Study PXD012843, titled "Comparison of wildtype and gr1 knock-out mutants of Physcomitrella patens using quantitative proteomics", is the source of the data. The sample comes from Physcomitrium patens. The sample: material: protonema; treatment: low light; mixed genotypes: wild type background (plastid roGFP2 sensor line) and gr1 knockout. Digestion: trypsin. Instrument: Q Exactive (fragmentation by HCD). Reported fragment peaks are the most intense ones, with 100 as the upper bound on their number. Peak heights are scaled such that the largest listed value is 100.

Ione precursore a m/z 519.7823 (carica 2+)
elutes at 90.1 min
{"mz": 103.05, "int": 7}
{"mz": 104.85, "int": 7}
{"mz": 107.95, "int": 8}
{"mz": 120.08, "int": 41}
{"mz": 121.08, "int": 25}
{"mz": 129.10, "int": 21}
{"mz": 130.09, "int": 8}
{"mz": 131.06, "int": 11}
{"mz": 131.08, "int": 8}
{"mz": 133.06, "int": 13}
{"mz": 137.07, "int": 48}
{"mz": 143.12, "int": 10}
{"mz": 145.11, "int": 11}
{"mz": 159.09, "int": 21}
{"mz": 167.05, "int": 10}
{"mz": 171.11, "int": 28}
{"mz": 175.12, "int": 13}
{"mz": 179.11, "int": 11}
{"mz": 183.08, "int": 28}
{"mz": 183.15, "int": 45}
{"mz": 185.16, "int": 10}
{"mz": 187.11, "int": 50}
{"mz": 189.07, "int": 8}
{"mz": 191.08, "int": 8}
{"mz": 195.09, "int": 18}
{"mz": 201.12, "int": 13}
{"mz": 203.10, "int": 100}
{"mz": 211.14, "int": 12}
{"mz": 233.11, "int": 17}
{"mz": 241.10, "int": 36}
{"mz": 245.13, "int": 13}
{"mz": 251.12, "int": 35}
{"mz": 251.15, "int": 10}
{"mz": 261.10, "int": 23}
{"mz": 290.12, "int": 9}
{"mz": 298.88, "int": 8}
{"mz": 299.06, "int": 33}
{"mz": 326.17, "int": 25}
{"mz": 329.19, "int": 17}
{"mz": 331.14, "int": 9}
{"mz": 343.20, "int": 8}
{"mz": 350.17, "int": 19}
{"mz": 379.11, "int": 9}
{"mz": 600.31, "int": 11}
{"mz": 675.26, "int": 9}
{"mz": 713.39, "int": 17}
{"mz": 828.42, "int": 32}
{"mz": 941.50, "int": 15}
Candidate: PLDLAAEPGR, 0.99
Modifications: none; Chemical formula: C45H75N13O15; Intensity explained: 20%; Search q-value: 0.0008; Observed mass: 1037.550 Da; Order not fixed by the main ion series: A5-E7, P8-G9
Peak labels: 175.12 [y1+] | 329.19 [y3+] | 600.31 [y6+] | 713.39 [y7+] | 828.42 [y8+] | 941.50 [y9+] | 211.14 [b2+] | 326.17 [b3+] | 183.15 [a2+]